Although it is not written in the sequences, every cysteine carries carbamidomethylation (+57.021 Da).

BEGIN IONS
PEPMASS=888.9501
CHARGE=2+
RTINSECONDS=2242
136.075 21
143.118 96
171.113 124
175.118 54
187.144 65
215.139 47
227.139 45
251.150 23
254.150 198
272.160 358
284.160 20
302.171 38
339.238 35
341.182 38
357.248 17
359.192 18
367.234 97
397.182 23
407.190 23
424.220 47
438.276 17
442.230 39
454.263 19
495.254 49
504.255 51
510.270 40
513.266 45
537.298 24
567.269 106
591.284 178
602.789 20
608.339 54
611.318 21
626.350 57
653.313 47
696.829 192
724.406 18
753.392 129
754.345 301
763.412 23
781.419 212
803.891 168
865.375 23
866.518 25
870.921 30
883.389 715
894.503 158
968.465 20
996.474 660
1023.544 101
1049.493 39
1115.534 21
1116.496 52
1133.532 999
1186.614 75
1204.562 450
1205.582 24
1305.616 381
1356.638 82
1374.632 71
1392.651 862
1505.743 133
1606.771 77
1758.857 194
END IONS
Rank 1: GITISTAHIEYSTNNR
Confidence in the match: 99%
Modifications: none; Theoretical neutral mass: 1775.8802 Da; Error: +3.0 ppm; Matched intensity: 87%; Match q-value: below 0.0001; Taxon: Sordaria macrospora
Explained peaks:
y9 1133.532
y12 1392.651
y7 883.389
y8 996.474
y10 1204.562
y11 1305.616
b3 272.160
y6 754.345
b8 781.419
b3-H2O 254.150
y12²⁺ 696.829
y5 591.284
y14²⁺ 803.891
b9 894.503
y13 1505.743
b2 171.113
y9²⁺ 567.269
b10 1023.544
b4-H2O 367.234
a2 143.118
y14 1606.771
b11 1186.614
y12-H2O 1374.632
IT-CO internal 187.144
b7-H2O 626.350
y1 175.118
y9-NH3 1116.496
y4 504.255
y11²⁺ 653.313
IT internal 215.139
TIS internal 302.171
y7-H2O 865.375
HI internal 251.150
STAH internal 397.182
b8-H2O 763.412
imm(Y) 136.075
TIS-H2O internal 284.160
y10²⁺ 602.789
b5-H2O 454.263

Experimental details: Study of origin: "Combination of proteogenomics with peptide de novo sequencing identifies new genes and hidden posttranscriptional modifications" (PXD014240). This sample is of Sordaria macrospora origin. Sample details: strain: R19027 (wild type); genotype: wild type; genome: PRJNA391581; material: mycelium; time: 7 days; medium: BMM liquid medium; method: trypsin digestion, pH 8. The peptides result from digestion with trypsin.